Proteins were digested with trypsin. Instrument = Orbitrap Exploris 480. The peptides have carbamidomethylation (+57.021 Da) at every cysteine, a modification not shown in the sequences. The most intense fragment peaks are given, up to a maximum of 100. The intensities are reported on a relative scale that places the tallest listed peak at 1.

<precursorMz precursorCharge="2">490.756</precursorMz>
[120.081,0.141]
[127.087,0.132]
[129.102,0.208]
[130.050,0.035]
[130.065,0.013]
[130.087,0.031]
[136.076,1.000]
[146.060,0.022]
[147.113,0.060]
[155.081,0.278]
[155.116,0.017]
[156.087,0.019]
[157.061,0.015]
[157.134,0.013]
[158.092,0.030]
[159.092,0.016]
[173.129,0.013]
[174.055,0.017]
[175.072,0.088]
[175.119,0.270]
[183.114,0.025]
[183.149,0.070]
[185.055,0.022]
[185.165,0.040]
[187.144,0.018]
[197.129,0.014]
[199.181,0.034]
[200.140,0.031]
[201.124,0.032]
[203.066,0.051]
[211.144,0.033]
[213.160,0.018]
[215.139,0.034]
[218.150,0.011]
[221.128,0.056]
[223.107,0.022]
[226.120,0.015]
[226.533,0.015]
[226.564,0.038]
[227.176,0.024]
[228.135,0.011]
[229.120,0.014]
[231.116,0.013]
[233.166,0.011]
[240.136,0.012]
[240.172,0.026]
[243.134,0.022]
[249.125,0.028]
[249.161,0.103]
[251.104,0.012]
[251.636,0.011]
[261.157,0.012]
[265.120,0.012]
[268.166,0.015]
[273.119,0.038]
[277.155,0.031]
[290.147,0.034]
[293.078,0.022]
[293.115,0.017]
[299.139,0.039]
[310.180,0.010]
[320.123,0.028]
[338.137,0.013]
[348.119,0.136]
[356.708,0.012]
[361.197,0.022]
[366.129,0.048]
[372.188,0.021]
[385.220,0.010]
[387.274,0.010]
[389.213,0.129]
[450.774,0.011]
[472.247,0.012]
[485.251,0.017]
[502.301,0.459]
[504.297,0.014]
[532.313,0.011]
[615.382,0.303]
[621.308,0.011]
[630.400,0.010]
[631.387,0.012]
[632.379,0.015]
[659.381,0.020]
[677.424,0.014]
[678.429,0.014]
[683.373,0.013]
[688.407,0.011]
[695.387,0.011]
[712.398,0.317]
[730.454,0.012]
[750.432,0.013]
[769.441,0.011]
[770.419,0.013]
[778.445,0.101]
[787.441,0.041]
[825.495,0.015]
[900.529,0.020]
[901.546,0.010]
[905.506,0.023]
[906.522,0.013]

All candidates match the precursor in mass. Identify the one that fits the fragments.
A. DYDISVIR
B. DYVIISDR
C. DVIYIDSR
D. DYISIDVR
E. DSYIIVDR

The answer is E. Matched fragment ions of the b and y series: 2 for A, 2 for B, 1 for C, 3 for D and 8 for E.

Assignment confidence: 99%
Peak identities:
| m/z | ion |
|---|---|
| 136.08 | imm(Y) |
| 502.30 | y4 |
| 615.38 | y5 |
| 175.12 | y1 |
| 348.12 | b3-H2O |
| 389.21 | y3 |
| 249.16 | internal YI-CO |
| 778.45 | y6 |
| 175.07 | a2 |
| 203.07 | b2 |
| 366.13 | b3 |
| 185.17 | internal IV-CO |
| 273.12 | y2-NH3 |
| 199.18 | internal II-CO |
| 290.15 | y2 |
| 277.16 | internal YI |
| 158.09 | y1-NH3 |
| 227.18 | internal II |
| 223.11 | internal SY-CO |
| 185.06 | b2-H2O |
| 372.19 | y3-NH3 |
| 213.16 | internal IV |
| 338.14 | a3 |
| 251.10 | internal SY |